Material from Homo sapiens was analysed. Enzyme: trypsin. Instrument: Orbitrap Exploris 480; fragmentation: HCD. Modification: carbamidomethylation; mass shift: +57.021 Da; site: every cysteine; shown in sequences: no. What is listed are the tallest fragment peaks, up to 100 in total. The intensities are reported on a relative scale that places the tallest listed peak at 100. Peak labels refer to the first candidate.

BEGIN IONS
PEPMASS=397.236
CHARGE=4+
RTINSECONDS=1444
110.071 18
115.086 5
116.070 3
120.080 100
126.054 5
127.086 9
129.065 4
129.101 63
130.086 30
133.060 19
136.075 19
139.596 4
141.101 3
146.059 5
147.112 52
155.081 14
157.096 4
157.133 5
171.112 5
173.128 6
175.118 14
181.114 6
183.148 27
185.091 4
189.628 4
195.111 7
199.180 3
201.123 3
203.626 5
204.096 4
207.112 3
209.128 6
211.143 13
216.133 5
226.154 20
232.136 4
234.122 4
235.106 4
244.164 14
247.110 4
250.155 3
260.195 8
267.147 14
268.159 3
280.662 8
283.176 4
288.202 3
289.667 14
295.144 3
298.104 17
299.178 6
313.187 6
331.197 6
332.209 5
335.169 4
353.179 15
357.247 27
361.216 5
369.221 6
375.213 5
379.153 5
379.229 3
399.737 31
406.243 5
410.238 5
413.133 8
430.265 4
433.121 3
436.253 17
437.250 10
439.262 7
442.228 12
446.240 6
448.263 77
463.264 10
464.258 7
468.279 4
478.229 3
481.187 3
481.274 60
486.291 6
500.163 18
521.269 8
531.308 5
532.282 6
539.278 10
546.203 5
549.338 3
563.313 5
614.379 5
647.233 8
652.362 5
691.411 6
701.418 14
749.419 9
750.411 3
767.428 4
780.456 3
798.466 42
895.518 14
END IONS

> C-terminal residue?
It is lysine (K).

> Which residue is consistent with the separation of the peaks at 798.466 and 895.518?
The residue mass of proline (P) is 97.053, which matches the gap of 97.052.

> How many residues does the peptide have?
It has 15 residues.

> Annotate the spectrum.
y1 (147.112), y2 (260.195), y3 (357.247), y4 (486.291), y5 (614.379), y6 (701.418), y7 (798.466), y7++ (399.737), y8 (895.518), y8++ (448.263), y8+++ (299.178), y10+++ (369.221), b2 (226.154), b5 (481.274), b6++ (289.667), b7 (691.411), y1-H2O (129.101), y1-NH3 (130.086), y4-H2O (468.279), y7-H2O (780.456), y8-H2O++ (439.262), b2-NH3 (209.128), b4-H2O (406.243), b4-H2O++ (203.626), b5-H2O (463.264), b5-H2O++ (232.136), b6-H2O++ (280.662), int(GP-CO) (127.086), int(GP) (155.081), int(PS-CO) (157.096), int(PL-CO) (183.148), int(PS) (185.091), int(PP) (195.111), int(PL) (211.143), int(SK) (216.133), int(PSK) (313.187), int(PPTG) (353.179), int(PPSK) (410.238), int(PSKE) (442.228), int(PPSKE) (539.278), int(PPTGPL) (563.313), int(PSKEPL) (652.362)

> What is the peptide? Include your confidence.
KPPTGPLPPSKEPLK (prob. 99%)

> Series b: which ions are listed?
b2, b5, b6 and b7.

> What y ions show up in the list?
y1, y2, y3, y4, y5, y6, y7, y8 and y10.